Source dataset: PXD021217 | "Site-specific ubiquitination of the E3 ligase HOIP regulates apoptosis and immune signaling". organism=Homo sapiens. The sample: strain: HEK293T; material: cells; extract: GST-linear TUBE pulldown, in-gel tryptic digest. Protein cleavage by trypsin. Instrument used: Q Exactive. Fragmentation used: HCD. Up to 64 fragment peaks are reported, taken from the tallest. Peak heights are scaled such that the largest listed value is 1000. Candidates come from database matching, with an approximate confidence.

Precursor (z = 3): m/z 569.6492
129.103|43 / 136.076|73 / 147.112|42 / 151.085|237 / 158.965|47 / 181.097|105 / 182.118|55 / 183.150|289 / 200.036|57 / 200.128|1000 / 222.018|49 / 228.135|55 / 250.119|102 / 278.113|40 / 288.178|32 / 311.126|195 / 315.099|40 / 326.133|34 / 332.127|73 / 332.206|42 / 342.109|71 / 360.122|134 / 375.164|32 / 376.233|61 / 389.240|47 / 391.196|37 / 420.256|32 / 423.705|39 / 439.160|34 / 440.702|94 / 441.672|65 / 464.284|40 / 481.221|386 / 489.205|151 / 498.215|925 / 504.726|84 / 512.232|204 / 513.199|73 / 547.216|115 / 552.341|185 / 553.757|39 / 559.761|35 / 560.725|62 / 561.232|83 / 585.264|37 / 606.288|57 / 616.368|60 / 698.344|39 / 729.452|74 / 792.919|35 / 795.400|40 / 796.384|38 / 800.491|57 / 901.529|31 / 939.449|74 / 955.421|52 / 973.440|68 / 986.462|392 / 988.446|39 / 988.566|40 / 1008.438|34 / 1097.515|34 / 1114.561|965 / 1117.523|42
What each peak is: 147.112 y1 +K, 389.240 y3 +LE, 616.368 y5 +NI, 729.452 y6 +L, 800.491 y7 +A, 901.529 y8 +T, 988.566 y9 +S, 278.113 b2 +NY, 391.196 b3 +L, 606.288 b5 +NT, 129.103 y1-H2O, 250.119 a2, 136.076 Imm-Y
Leading candidate: NYLNTLSTALNILEK - 90%
Chemical formula: C76H127N19O25; Calculated mass: 1705.9251 Da; Matched intensity: 9%; Bond coverage: 10 of 14; Neutral mass: 1705.926 Da; Order not shown by the fragments: N1-Y2, N4-T5, N11-I12, L13-E14